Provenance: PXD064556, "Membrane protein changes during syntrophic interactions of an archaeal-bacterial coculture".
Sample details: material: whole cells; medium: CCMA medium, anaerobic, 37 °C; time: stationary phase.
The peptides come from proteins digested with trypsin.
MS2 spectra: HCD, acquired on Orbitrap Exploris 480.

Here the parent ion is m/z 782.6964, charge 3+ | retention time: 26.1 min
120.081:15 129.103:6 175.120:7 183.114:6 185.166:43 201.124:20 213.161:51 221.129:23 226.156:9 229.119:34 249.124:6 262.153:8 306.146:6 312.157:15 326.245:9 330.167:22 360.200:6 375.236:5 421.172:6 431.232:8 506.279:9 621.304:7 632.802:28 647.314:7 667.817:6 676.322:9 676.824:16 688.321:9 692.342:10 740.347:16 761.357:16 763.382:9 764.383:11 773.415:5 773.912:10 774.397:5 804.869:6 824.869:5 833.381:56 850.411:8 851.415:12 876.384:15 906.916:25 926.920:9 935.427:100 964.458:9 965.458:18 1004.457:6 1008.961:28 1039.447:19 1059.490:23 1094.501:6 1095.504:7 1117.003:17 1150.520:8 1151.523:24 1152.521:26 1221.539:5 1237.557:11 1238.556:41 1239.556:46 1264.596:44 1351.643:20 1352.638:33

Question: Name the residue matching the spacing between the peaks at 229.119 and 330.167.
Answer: For a gap of 101.048, the match is threonine (T), with residue mass 101.048.

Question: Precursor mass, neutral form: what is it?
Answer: The value is 2345.067 Da, the product of (m/z − 1.00728) and 3.

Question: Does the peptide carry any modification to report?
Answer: No, there is none to report.

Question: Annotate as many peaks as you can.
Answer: 935.43 is y17++; 833.38 is y15++; 1264.60 is y11; 229.12 is b2; 1008.96 is y18++; 632.80 is y11++; 906.92 is y16++; 1059.49 is y19++; 221.13 is int. TF-CO; 330.17 is b3; 201.12 is a2; 1039.45 is y9; 1117.00 is y20++; 761.36 is y7; 740.35 is y13++; 876.38 is y8; 120.08 is imm F; 312.16 is b3-H2O; 226.16 is int. PK; 926.92 is y17-NH3++; 688.32 is y12-NH3++; 1150.52 is y10-NH3; 175.12 is y1; 647.31 is y6; 249.12 is int. TF; 360.20 is y3; 804.87 is y14++; 306.15 is int. TFG; 421.17 is int. DTFG; 824.87 is y15-NH3++

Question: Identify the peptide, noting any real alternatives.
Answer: LDTFGFGESQPKYDNGTEQGR (confidence 99%)
Likely co-fragmented peptide: VILSGENSAADMISR (2+), giving 213.16 is b2; 262.15 is y2; 326.25 is b3; 375.24 is y3; 506.28 is y4; 621.30 is y5; 692.34 is y6; 763.38 is y7; 850.41 is y8; 964.46 is y9; 1237.56 is y12